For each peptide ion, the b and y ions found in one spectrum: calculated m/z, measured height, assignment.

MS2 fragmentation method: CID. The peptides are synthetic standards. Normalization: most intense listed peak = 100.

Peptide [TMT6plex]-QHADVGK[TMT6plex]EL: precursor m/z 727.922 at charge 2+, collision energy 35
  mass: 681.352 i: 100.0 id: b4+
  mass: 774.492 i: 97.0 id: y5+
  mass: 662.375 i: 62.0 id: b8++
  mass: 1097.615 i: 41.0 id: y8+
  mass: 675.424 i: 32.0 id: y4+
  mass: 358.229 i: 31.0 id: b1+
  mass: 889.519 i: 30.0 id: y6+
  mass: 960.556 i: 29.0 id: y7+
  mass: 597.853 i: 24.0 id: b7++
  mass: 495.288 i: 19.0 id: b2+
  mass: 566.325 i: 18.0 id: b3+
  mass: 780.420 i: 15.0 id: b5+
  mass: 549.311 i: 14.0 id: y8++
  mass: 837.442 i: 6.0 id: b6+
  mass: 618.402 i: 5.0 id: y3+

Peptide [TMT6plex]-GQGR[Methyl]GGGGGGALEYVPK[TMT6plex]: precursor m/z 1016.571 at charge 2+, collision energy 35
  mass: 473.328 i: 100.0 id: y2+
  mass: 1560.870 i: 63.0 id: y14+
  mass: 1559.813 i: 62.0 id: b15+
  mass: 984.517 i: 55.0 id: b10+
  mass: 730.876 i: 28.0 id: b14++
  mass: 649.344 i: 24.0 id: b13++
  mass: 1297.681 i: 23.0 id: b13+
  mass: 780.410 i: 19.0 id: b15++
  mass: 1460.744 i: 13.0 id: b14+
  mass: 735.460 i: 11.0 id: y4+
  mass: 376.276 i: 8.0 id: y1+
  mass: 572.397 i: 7.0 id: y3+
  mass: 977.587 i: 5.0 id: y6+
  mass: 472.272 i: 4.0 id: b3+
  mass: 864.503 i: 4.0 id: y5+
  mass: 1168.638 i: 4.0 id: b12+
  mass: 642.388 i: 3.0 id: b4+
  mass: 809.449 i: 3.0 id: y15++
  mass: 873.478 i: 3.0 id: y16++
  mass: 927.496 i: 3.0 id: b9+
  mass: 1390.753 i: 3.0 id: y13+
  mass: 415.250 i: 2.0 id: b2+
  mass: 528.281 i: 2.0 id: b11++
  mass: 584.823 i: 2.0 id: b12++
  mass: 813.453 i: 2.0 id: b7+
  mass: 828.936 i: 2.0 id: b16++
  mass: 870.474 i: 2.0 id: b8+
  mass: 1055.554 i: 2.0 id: b11+
  mass: 699.410 i: 1.0 id: b5+
  mass: 756.431 i: 1.0 id: b6+
  mass: 1333.731 i: 1.0 id: y12+

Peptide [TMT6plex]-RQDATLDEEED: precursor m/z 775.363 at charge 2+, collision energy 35
  mass: 515.280 i: 100.0 id: b7++
  mass: 708.844 i: 73.0 id: b10++
  mass: 629.357 i: 37.0 id: b3+
  mass: 644.323 i: 37.0 id: b9++
  mass: 579.801 i: 29.0 id: b8++
  mass: 700.394 i: 19.0 id: b4+
  mass: 1029.553 i: 10.0 id: b7+
  mass: 457.766 i: 9.0 id: b6++
  mass: 749.284 i: 7.0 id: y6+
  mass: 514.330 i: 6.0 id: b2+
  mass: 921.368 i: 6.0 id: y8+
  mass: 801.442 i: 4.0 id: b5+
  mass: 914.526 i: 4.0 id: b6+
  mass: 386.271 i: 3.0 id: b1+
  mass: 401.224 i: 3.0 id: b5++
  mass: 392.130 i: 2.0 id: y3+
  mass: 521.173 i: 2.0 id: y4+
  mass: 636.200 i: 2.0 id: y5+
  mass: 850.331 i: 2.0 id: y7+
  mass: 1158.595 i: 2.0 id: b8+

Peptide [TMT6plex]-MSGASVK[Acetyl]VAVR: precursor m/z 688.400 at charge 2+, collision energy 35
  mass: 1015.589 i: 100.0 id: y10+
  mass: 932.507 i: 57.0 id: b7+
  mass: 466.757 i: 53.0 id: b7++
  mass: 928.557 i: 42.0 id: y9+
  mass: 1102.613 i: 35.0 id: b9+
  mass: 361.211 i: 33.0 id: b1+
  mass: 1201.681 i: 31.0 id: b10+
  mass: 1031.576 i: 30.0 id: b8+
  mass: 762.402 i: 29.0 id: b6+
  mass: 800.499 i: 28.0 id: y7+
  mass: 614.398 i: 27.0 id: y5+
  mass: 663.333 i: 25.0 id: b5+
  mass: 576.301 i: 23.0 id: b4+
  mass: 448.243 i: 21.0 id: b2+
  mass: 516.292 i: 21.0 id: b8++
  mass: 871.536 i: 19.0 id: y8+
  mass: 505.264 i: 15.0 id: b3+
  mass: 444.293 i: 13.0 id: y4+
  mass: 551.810 i: 10.0 id: b9++
  mass: 713.467 i: 10.0 id: y6+
  mass: 345.224 i: 9.0 id: y3+
  mass: 601.344 i: 6.0 id: b10++
  mass: 274.187 i: 3.0 id: y2+
  mass: 357.237 i: 2.0 id: y6++
  mass: 400.753 i: 2.0 id: y7++
  mass: 464.782 i: 2.0 id: y9++
  mass: 508.298 i: 1.0 id: y10++

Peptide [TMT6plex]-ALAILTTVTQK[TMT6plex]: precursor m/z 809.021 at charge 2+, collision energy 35
  mass: 598.413 i: 100.0 id: b4+
  mass: 1019.630 i: 95.0 id: y7+
  mass: 485.328 i: 94.0 id: b3+
  mass: 711.497 i: 87.0 id: b5+
  mass: 906.546 i: 86.0 id: y6+
  mass: 605.382 i: 75.0 id: y3+
  mass: 1203.751 i: 54.0 id: y9+
  mass: 376.276 i: 53.0 id: y1+
  mass: 1132.714 i: 52.0 id: y8+
  mass: 414.291 i: 49.0 id: b2+
  mass: 704.450 i: 39.0 id: y4+
  mass: 301.207 i: 34.0 id: b1+
  mass: 504.334 i: 24.0 id: y2+
  mass: 1316.835 i: 18.0 id: y10+
  mass: 1241.767 i: 16.0 id: b10+
  mass: 1113.708 i: 15.0 id: b9+
  mass: 913.592 i: 14.0 id: b7+
  mass: 812.544 i: 11.0 id: b6+
  mass: 1012.660 i: 9.0 id: b8+
  mass: 602.379 i: 6.0 id: y9++
  mass: 658.921 i: 3.0 id: y10++
  mass: 453.777 i: 1.0 id: y6++
  mass: 510.319 i: 1.0 id: y7++

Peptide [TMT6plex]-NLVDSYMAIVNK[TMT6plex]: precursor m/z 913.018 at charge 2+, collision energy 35
  mass: 671.393 i: 100.0 id: b4+
  mass: 1154.644 i: 75.0 id: y8+
  mass: 589.387 i: 33.0 id: y3+
  mass: 1269.671 i: 29.0 id: y9+
  mass: 1123.566 i: 27.0 id: b8+
  mass: 490.319 i: 26.0 id: y2+
  mass: 1236.650 i: 26.0 id: b9+
  mass: 457.297 i: 25.0 id: b2+
  mass: 556.366 i: 24.0 id: b3+
  mass: 773.508 i: 24.0 id: y5+
  mass: 702.471 i: 21.0 id: y4+
  mass: 1052.528 i: 21.0 id: b7+
  mass: 344.213 i: 20.0 id: b1+
  mass: 1335.718 i: 17.0 id: b10+
  mass: 376.276 i: 16.0 id: y1+
  mass: 1368.740 i: 16.0 id: y10+
  mass: 758.425 i: 15.0 id: b5+
  mass: 1067.612 i: 11.0 id: y7+
  mass: 921.488 i: 9.0 id: b6+
  mass: 741.415 i: 8.0 id: y11++
  mass: 1449.761 i: 8.0 id: b11+
  mass: 1481.823 i: 6.0 id: y11+
  mass: 684.873 i: 2.0 id: y10++
  mass: 452.778 i: 1.0 id: y6++

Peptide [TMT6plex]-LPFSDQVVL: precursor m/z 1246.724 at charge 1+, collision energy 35
  mass: 1115.630 i: 100.0 id: b8+
  mass: 1016.561 i: 95.0 id: b7+
  mass: 789.434 i: 67.0 id: b5+
  mass: 917.493 i: 49.0 id: b6+
  mass: 904.477 i: 23.0 id: y8+
  mass: 674.407 i: 20.0 id: b4+
  mass: 587.375 i: 5.0 id: b3+

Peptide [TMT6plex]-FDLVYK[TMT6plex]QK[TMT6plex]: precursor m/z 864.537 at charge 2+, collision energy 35
  mass: 618.908 i: 100.0 id: y6++
  mass: 492.266 i: 87.0 id: b2+
  mass: 1024.656 i: 67.0 id: y4+
  mass: 1236.808 i: 57.0 id: y6+
  mass: 704.418 i: 50.0 id: b4+
  mass: 605.350 i: 43.0 id: b3+
  mass: 676.421 i: 31.0 id: y7++
  mass: 1123.724 i: 31.0 id: y5+
  mass: 1352.798 i: 23.0 id: b7+
  mass: 376.276 i: 20.0 id: y1+
  mass: 504.334 i: 20.0 id: y2+
  mass: 1224.739 i: 18.0 id: b6+
  mass: 1351.835 i: 18.0 id: y7+
  mass: 512.831 i: 15.0 id: y4++
  mass: 377.239 i: 12.0 id: b1+
  mass: 562.366 i: 8.0 id: y5++
  mass: 612.873 i: 8.0 id: b6++
  mass: 867.481 i: 6.0 id: b5+

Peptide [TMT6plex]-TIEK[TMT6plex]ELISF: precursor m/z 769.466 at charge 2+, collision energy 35
  mass: 643.410 i: 100.0 id: b7++
  mass: 586.868 i: 96.0 id: b6++
  mass: 530.326 i: 50.0 id: b5++
  mass: 686.926 i: 37.0 id: b8++
  mass: 573.345 i: 23.0 id: b3+
  mass: 965.587 i: 8.0 id: y6+
  mass: 465.805 i: 5.0 id: b4++
  mass: 604.360 i: 5.0 id: y8++
  mass: 1207.714 i: 5.0 id: y8+
  mass: 331.218 i: 4.0 id: b1+
  mass: 1094.630 i: 4.0 id: y7+
  mass: 444.302 i: 3.0 id: b2+
  mass: 1172.729 i: 3.0 id: b6+
  mass: 1059.645 i: 2.0 id: b5+
  mass: 930.602 i: 1.0 id: b4+
  mass: 1285.813 i: 1.0 id: b7+

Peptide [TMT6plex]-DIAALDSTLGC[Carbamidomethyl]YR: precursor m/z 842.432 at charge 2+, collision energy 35
  mass: 856.398 i: 100.0 id: y7+
  mass: 345.197 i: 49.0 id: b1+
  mass: 600.355 i: 40.0 id: b4+
  mass: 529.318 i: 36.0 id: b3+
  mass: 458.281 i: 30.0 id: b2+
  mass: 1226.583 i: 29.0 id: y11+
  mass: 713.440 i: 28.0 id: b5+
  mass: 1155.546 i: 20.0 id: y10+
  mass: 971.425 i: 18.0 id: y8+
  mass: 1084.509 i: 18.0 id: y9+
  mass: 1339.667 i: 17.0 id: y12+
  mass: 1016.546 i: 9.0 id: b8+
  mass: 1186.652 i: 9.0 id: b10+
  mass: 555.234 i: 8.0 id: y4+
  mass: 915.498 i: 7.0 id: b7+
  mass: 1129.630 i: 7.0 id: b9+
  mass: 338.182 i: 5.0 id: y2+
  mass: 668.318 i: 5.0 id: y5+
  mass: 769.366 i: 5.0 id: y6+
  mass: 1509.746 i: 4.0 id: b12+
  mass: 1346.682 i: 3.0 id: b11+
  mass: 498.213 i: 2.0 id: y3+
  mass: 542.758 i: 2.0 id: y9++
  mass: 613.795 i: 1.0 id: y11++

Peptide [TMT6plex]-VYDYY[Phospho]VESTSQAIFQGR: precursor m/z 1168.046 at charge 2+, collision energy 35
  mass: 607.329 i: 100.0 id: b3+
  mass: 1728.763 i: 63.0 id: y14+
  mass: 1094.559 i: 59.0 id: y10+
  mass: 1223.601 i: 38.0 id: y11+
  mass: 1241.533 i: 37.0 id: b7+
  mass: 906.479 i: 27.0 id: y8+
  mass: 1013.422 i: 27.0 id: b5+
  mass: 1112.490 i: 27.0 id: b6+
  mass: 507.267 i: 23.0 id: y4+
  mass: 691.389 i: 21.0 id: y6+
  mass: 770.392 i: 21.0 id: b4+
  mass: 1007.527 i: 20.0 id: y9+
  mass: 1322.670 i: 19.0 id: y12+
  mass: 492.302 i: 18.0 id: b2+
  mass: 1565.700 i: 18.0 id: y13+
  mass: 1828.824 i: 16.0 id: b13+
  mass: 620.352 i: 15.0 id: y5+
  mass: 1843.790 i: 14.0 id: y15+
  mass: 1715.740 i: 10.0 id: b12+
  mass: 819.447 i: 9.0 id: y7+
  mass: 1644.703 i: 7.0 id: b11+
  mass: 1328.565 i: 6.0 id: b8+
  mass: 1429.613 i: 5.0 id: b9+
  mass: 1975.893 i: 5.0 id: b14+
  mass: 864.885 i: 4.0 id: y14++
  mass: 922.399 i: 4.0 id: y15++
  mass: 1003.930 i: 4.0 id: y16++
  mass: 329.239 i: 3.0 id: b1+
  mass: 547.783 i: 3.0 id: y10++
  mass: 612.304 i: 3.0 id: y11++
  mass: 783.353 i: 3.0 id: y13++
  mass: 1516.645 i: 3.0 id: b10+
  mass: 360.199 i: 2.0 id: y3+
  mass: 504.267 i: 2.0 id: y9++
  mass: 661.839 i: 1.0 id: y12++

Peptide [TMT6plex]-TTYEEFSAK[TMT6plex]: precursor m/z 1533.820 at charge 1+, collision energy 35
  mass: 853.414 i: 100.0 id: b5+
  mass: 1000.482 i: 90.0 id: b6+
  mass: 1087.515 i: 86.0 id: b7+
  mass: 1158.552 i: 62.0 id: b8+
  mass: 681.413 i: 54.0 id: y4+
  mass: 1203.609 i: 54.0 id: y8+
  mass: 724.371 i: 53.0 id: b4+
  mass: 810.456 i: 46.0 id: y5+
  mass: 1102.562 i: 35.0 id: y7+
  mass: 534.345 i: 30.0 id: y3+
  mass: 939.498 i: 27.0 id: y6+
  mass: 595.329 i: 13.0 id: b3+
  mass: 447.313 i: 9.0 id: y2+
  mass: 432.266 i: 2.0 id: b2+

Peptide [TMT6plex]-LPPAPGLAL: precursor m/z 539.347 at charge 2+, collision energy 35
  mass: 608.397 i: 100.0 id: b4+
  mass: 470.297 i: 85.9 id: y5+
  mass: 735.440 i: 14.1 id: y8+
  mass: 343.254 i: 10.9 id: b1+
  mass: 875.555 i: 7.8 id: b7+
  mass: 762.471 i: 6.2 id: b6+
  mass: 203.139 i: 1.6 id: y2+
  mass: 946.592 i: 1.6 id: b8+